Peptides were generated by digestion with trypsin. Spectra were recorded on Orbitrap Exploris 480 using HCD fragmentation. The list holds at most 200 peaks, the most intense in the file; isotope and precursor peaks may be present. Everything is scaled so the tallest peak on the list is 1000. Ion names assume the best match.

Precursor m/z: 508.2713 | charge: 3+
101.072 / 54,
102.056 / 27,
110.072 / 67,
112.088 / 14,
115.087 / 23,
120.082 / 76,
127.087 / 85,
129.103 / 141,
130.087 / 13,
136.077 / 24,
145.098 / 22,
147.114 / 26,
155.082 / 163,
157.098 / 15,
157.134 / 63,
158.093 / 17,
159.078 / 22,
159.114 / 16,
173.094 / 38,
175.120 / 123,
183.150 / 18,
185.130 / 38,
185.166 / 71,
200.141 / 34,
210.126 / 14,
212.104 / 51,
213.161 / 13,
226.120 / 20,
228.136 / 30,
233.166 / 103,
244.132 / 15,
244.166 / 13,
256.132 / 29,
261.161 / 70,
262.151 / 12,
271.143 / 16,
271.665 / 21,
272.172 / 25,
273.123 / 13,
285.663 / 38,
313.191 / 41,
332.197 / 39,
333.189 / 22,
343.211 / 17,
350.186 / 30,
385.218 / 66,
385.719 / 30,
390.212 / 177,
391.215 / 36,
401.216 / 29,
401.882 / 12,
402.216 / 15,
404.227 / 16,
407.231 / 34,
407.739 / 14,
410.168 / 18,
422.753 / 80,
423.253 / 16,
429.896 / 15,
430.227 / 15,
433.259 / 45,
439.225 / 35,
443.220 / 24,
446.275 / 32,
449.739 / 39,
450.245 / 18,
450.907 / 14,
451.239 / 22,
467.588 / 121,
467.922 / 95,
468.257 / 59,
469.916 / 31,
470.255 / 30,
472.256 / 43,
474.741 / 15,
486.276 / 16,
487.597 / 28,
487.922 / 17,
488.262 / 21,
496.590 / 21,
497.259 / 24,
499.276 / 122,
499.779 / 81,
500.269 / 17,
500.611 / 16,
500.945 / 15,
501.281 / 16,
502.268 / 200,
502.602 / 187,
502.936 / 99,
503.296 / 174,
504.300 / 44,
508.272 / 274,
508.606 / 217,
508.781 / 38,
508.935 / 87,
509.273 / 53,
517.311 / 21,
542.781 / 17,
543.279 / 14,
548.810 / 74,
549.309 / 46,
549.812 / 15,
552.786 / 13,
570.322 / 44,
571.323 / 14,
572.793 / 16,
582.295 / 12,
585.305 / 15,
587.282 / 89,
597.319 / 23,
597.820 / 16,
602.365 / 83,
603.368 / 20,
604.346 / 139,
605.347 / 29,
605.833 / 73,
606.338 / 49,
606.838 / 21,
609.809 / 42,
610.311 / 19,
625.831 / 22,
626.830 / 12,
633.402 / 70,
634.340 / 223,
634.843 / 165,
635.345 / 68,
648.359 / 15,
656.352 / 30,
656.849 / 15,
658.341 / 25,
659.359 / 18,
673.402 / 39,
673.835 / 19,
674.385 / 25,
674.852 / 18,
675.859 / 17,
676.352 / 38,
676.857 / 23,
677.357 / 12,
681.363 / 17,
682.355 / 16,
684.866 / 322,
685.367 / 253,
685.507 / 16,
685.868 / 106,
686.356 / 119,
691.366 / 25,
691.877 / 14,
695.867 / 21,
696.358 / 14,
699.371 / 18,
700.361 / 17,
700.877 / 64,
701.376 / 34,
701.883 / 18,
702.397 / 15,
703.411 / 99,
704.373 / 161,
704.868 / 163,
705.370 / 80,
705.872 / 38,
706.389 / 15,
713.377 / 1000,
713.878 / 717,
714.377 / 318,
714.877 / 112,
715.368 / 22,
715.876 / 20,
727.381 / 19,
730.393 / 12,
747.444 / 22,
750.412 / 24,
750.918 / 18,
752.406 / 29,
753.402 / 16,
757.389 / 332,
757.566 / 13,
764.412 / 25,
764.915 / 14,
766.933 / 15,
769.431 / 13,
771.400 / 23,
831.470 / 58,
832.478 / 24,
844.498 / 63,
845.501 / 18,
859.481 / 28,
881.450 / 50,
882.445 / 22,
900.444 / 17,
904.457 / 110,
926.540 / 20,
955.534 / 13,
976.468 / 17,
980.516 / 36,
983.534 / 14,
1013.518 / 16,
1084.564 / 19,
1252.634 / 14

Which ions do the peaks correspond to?
m/z 175.120: y1
m/z 443.220: y3
m/z 769.431: y6
m/z 385.218: y6++
m/z 449.739: y7++
m/z 499.276: y8++
m/z 548.810: y9++
m/z 605.833: y10++
m/z 634.340: y11++
m/z 684.866: y12++
m/z 713.377: y13++
m/z 155.082: b2
m/z 256.132: b3
m/z 674.852: b13++
m/z 158.093: y1-NH3
m/z 582.295: y4-NH3
m/z 681.363: y5-NH3
m/z 752.406: y6-NH3
m/z 881.450: y7-NH3
m/z 980.516: y8-NH3
m/z 597.319: y10-NH3++
m/z 625.831: y11-NH3++
m/z 676.352: y12-NH3++
m/z 704.373: y13-H2O++
m/z 704.868: y13-NH3++
m/z 410.168: b5-NH3
m/z 127.087: a2
m/z 228.136: a3
m/z 502.268: p-H2O+++
m/z 508.272: p+++
m/z 159.078: int. GT
m/z 271.143: int. GNV
m/z 273.123: int. TGN
m/z 313.191: int. NVV
m/z 102.056: immonium E
m/z 110.072: immonium H
m/z 112.088: immonium R-NH3
m/z 385.719: y6++ M+1
m/z 499.779: y8++ M+1
m/z 502.602: p-H2O+++ M+1
m/z 502.936: p-H2O+++ M+2
m/z 508.606: p+++ M+1
m/z 508.935: p+++ M+2
m/z 509.273: p+++ M+3
m/z 549.309: y9++ M+1
m/z 549.812: y9++ M+2
m/z 597.820: y10-NH3++ M+1
m/z 606.338: y10++ M+1
m/z 606.838: y10++ M+2
m/z 634.843: y11++ M+1
m/z 635.345: y11++ M+2
m/z 676.857: y12-NH3++ M+1
m/z 677.357: y12-NH3++ M+2
m/z 685.367: y12++ M+1
m/z 685.868: y12++ M+2
m/z 705.370: y13-NH3++ M+1
m/z 705.872: y13-NH3++ M+2
m/z 713.878: y13++ M+1
m/z 714.377: y13++ M+2
m/z 714.877: y13++ M+3

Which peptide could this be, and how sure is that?
PGTGNVVEAVRHMR
Confidence: 0.99

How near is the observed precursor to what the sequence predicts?
With a calculated m/z of 508.2684, the error comes to +5.7 ppm.

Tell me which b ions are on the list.
b2, b3 and b13.

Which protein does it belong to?
Pyridoxal 5'-phosphate synthase subunit PdxS (pdxS, A0A8S0XAI0), residues 152 to 165.

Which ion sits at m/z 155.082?
m/z 155.082 is identified as b2, representing the first 2 residues (PG), charge 1+.